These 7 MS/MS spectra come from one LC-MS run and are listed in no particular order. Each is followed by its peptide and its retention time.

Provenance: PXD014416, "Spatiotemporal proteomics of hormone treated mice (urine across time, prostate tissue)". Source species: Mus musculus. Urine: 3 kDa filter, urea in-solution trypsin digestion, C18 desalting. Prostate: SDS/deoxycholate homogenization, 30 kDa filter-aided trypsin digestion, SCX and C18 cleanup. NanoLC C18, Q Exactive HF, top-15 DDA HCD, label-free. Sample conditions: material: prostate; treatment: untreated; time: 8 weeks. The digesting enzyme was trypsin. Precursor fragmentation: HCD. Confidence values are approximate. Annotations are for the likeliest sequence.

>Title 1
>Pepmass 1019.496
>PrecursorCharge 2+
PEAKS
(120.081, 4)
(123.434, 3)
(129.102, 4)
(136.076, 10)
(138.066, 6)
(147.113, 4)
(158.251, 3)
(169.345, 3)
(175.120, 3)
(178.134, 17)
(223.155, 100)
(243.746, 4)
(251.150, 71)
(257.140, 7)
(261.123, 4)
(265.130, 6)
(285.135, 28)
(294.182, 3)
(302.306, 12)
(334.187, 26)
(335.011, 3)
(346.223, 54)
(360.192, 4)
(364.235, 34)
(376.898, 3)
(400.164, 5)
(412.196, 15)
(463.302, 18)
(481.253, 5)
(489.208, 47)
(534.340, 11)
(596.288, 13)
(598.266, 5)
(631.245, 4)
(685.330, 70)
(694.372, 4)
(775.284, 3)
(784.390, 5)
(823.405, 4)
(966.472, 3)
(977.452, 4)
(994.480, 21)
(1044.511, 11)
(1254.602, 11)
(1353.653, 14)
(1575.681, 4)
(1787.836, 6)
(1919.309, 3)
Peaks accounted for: 120.081 -> imm(F), 136.076 -> imm(Y), 223.155 -> a2, 251.150 -> b2, 257.140 -> internal-HF-CO, 261.123 -> internal-PY, 285.135 -> internal-HF, 334.187 -> internal-PVH, 346.223 -> b3-H2O, 360.192 -> internal-PYV, 364.235 -> b3, 400.164 -> internal-HFD, 463.302 -> b4, 481.253 -> internal-PVHF, 489.208 -> y4, 534.340 -> b5, 685.330 -> y6, 694.372 -> b6, 784.390 -> y7, 823.405 -> b7, 966.472 -> b17-NH3(2+), 977.452 -> b9-NH3, 994.480 -> b9, 1044.511 -> y9, 1254.602 -> b11, 1353.653 -> b12, 1575.681 -> y14, 1787.836 -> y16
First choice: HIIVAC(+57.02)EGNPYVPVHFDA [near certain, 99%]
tR = 70.4 min

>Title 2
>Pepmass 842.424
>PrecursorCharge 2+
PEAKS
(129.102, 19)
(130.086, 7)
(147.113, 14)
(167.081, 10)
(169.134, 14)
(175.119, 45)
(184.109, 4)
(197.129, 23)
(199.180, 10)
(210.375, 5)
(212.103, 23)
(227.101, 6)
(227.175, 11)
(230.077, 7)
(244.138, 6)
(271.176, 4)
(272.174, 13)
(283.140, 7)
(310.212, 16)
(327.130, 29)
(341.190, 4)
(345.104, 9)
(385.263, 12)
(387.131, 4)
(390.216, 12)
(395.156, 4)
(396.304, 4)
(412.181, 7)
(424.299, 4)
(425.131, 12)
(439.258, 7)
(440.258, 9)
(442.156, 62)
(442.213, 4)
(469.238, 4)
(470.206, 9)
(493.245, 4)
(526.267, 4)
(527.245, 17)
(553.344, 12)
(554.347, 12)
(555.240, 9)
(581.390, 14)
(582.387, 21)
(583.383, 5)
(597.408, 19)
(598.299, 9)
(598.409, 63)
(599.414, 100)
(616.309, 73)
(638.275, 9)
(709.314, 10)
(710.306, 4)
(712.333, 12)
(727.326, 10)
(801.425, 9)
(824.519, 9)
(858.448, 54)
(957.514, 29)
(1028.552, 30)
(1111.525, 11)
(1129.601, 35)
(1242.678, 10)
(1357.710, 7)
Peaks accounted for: 129.102 -> y1-H2O, 130.086 -> y1-NH3, 147.113 -> y1, 184.109 -> a2, 212.103 -> b2, 227.101 -> internal-PE, 230.077 -> internal-ND, 327.130 -> b3, 345.104 -> internal-NDD, 390.216 -> y3, 425.131 -> b4-NH3, 442.156 -> b4, 470.206 -> internal-PEGW, 527.245 -> a5, 555.240 -> b5, 598.299 -> y5-H2O, 616.309 -> y5, 638.275 -> b6-H2O, 709.314 -> b7-H2O, 710.306 -> b7-NH3, 727.326 -> b7, 801.425 -> y7, 858.448 -> y8, 957.514 -> y9, 1028.552 -> y10, 1129.601 -> y11, 1242.678 -> y12, 1357.710 -> y13
First choice: PNDDLTAVGGKPEGWK [near certain, 99%]
tR = 44.0 min

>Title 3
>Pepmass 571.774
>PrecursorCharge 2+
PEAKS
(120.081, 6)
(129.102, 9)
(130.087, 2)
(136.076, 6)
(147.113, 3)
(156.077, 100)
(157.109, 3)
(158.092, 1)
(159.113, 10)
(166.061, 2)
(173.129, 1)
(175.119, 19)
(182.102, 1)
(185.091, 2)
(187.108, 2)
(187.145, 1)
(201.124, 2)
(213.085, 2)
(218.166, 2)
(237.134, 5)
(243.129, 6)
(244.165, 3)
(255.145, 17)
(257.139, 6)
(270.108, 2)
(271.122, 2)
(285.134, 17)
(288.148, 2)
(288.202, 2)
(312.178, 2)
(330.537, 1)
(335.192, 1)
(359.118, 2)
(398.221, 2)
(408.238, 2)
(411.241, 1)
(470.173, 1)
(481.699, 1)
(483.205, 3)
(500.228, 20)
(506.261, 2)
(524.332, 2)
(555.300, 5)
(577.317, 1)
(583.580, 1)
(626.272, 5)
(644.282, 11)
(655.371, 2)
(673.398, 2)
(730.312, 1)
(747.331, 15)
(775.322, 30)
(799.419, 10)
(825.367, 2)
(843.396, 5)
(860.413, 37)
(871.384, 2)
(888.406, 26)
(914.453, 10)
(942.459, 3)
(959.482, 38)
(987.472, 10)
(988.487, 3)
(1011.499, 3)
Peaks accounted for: 156.077 -> y1, 185.091 -> internal-PD-CO, 213.085 -> internal-PD, 237.134 -> y2-H2O, 255.145 -> y2, 270.108 -> internal-PDG, 271.122 -> b2-NH3, 288.148 -> b2, 483.205 -> b4-NH3, 500.228 -> b4, 626.272 -> b6-H2O, 644.282 -> b6, 747.331 -> a7, 775.322 -> b7, 860.413 -> a8, 871.384 -> b8-NH3, 888.406 -> b8, 959.482 -> a9, 987.472 -> b9
First choice: RMPDGSMLVH [near certain, 99%]
tR = 38.0 min

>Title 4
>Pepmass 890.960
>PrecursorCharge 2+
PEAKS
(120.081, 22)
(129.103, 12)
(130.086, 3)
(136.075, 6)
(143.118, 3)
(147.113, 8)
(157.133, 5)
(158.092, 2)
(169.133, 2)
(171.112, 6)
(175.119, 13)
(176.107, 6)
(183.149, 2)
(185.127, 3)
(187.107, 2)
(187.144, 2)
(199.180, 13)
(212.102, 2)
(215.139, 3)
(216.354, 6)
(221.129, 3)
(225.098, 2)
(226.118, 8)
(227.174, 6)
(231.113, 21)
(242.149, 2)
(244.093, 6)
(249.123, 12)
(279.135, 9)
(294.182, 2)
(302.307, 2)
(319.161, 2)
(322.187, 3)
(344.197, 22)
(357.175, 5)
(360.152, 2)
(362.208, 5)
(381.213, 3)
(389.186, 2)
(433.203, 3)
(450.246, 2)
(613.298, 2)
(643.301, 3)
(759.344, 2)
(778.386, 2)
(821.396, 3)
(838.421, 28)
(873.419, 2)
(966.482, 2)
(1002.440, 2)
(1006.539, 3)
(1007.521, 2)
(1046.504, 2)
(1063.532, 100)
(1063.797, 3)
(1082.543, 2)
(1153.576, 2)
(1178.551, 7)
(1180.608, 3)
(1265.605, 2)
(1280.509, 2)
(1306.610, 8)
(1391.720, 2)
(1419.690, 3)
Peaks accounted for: 120.081 -> imm(F), 136.075 -> imm(Y), 158.092 -> y1-NH3, 175.119 -> y1, 187.144 -> internal-TI-CO, 199.180 -> internal-II-CO, 215.139 -> internal-TI, 221.129 -> a2, 226.118 -> internal-PQ, 227.174 -> internal-II, 231.113 -> b2-H2O, 242.149 -> internal-IQ, 244.093 -> internal-QD, 249.123 -> b2, 322.187 -> y2, 344.197 -> b3-H2O, 357.175 -> internal-IQD, 362.208 -> b3, 450.246 -> y3, 613.298 -> y4, 821.396 -> y6-NH3, 838.421 -> y6, 966.482 -> y7, 1046.504 -> y8-NH3, 1063.532 -> y8, 1178.551 -> y9, 1306.610 -> y10, 1419.690 -> y11
First choice: FTIIQDPQPQYQFR [very likely, 90%]
tR = 69.4 min

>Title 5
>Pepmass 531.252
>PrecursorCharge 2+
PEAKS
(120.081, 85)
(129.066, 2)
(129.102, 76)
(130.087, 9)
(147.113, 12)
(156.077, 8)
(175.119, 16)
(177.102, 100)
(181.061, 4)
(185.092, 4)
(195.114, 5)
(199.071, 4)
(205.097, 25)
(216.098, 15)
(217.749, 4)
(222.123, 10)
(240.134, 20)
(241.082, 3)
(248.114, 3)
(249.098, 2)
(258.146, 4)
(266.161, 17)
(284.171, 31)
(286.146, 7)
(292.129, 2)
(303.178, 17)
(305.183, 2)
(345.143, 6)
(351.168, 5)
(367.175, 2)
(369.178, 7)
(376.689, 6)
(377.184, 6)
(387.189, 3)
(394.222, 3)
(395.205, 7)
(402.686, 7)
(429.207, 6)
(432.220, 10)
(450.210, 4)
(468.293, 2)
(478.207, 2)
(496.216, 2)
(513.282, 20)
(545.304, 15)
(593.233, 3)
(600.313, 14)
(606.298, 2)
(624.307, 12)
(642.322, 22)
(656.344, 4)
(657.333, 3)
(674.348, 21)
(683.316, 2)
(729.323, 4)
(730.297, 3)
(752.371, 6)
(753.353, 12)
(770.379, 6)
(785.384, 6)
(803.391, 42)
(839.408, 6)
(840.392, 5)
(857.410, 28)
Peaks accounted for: 120.081 -> imm(F), 129.102 -> y1-H2O, 130.087 -> y1-NH3, 147.113 -> y1, 177.102 -> a2, 205.097 -> b2, 216.098 -> internal-SQ, 266.161 -> y2-H2O, 284.171 -> y2, 292.129 -> b3, 345.143 -> internal-SQQ(+0.98), 367.175 -> internal-TQH, 376.689 -> y6-H2O(2+), 377.184 -> y6-NH3(2+), 394.222 -> y3-H2O, 395.205 -> y3-NH3, 429.207 -> y7(2+), 496.216 -> internal-Q(+0.98)TQH, 513.282 -> y4, 624.307 -> y5-H2O, 642.322 -> y5, 752.371 -> y6-H2O, 753.353 -> y6-NH3, 770.379 -> y6, 839.408 -> y7-H2O, 840.392 -> y7-NH3, 857.410 -> y7
First choice: GFSQQ(+0.98)TQHK [near certain, 98%]
tR = 11.8 min

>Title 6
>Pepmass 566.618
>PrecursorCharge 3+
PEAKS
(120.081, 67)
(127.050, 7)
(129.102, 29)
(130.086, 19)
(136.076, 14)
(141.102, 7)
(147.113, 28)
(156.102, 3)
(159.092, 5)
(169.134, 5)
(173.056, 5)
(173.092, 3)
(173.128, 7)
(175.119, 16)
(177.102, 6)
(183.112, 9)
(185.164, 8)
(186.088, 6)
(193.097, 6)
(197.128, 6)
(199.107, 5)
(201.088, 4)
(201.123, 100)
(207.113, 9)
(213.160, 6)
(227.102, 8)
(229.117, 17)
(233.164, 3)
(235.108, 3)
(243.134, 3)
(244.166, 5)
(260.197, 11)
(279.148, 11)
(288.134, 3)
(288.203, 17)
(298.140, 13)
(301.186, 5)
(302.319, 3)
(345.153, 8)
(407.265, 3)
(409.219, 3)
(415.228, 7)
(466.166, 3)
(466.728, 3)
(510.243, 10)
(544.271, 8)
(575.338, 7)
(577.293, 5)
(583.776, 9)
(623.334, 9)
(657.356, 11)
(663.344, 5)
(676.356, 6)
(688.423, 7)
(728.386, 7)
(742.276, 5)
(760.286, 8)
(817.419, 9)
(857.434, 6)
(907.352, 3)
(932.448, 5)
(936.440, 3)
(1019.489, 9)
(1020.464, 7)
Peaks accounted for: 120.081 -> imm(F), 129.102 -> y1-H2O, 130.086 -> y1-NH3, 147.113 -> y1, 260.197 -> y2, 407.265 -> y3, 409.219 -> y7(2+), 466.728 -> y8(2+), 510.243 -> y9(2+), 583.776 -> y10(2+), 623.334 -> y5, 817.419 -> y7, 932.448 -> y8, 1019.489 -> y9
First choice: FRDLFSDGHSEFLK [very likely, 90%]
tR = 65.2 min

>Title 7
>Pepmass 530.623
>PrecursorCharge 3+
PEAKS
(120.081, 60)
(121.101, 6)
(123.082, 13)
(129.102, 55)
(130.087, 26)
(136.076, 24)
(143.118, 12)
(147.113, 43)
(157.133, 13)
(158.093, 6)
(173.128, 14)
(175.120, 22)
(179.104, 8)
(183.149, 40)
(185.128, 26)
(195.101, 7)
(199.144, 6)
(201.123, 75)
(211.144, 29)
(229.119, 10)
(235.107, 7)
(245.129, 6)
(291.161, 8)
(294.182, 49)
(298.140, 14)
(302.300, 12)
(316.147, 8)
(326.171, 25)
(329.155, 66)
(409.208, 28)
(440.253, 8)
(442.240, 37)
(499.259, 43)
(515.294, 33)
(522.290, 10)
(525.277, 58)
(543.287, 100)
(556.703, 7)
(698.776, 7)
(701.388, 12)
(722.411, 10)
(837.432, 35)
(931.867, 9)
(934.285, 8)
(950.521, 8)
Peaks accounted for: 120.081 -> imm(F), 129.102 -> y1-H2O, 130.087 -> y1-NH3, 147.113 -> y1, 173.128 -> internal-SL-CO, 183.149 -> internal-PL-CO, 201.123 -> internal-SL, 211.144 -> internal-PL, 229.119 -> internal-DL, 294.182 -> y2, 326.171 -> internal-PLD, 329.155 -> b3, 409.208 -> y3, 442.240 -> b4, 515.294 -> y9-H2O(2+), 522.290 -> y4, 525.277 -> b5-H2O, 543.287 -> b5, 722.411 -> y6, 837.432 -> y7, 950.521 -> y8
First choice: RGDLTPLDSLIDFK [near certain, 99%]
tR = 93.3 min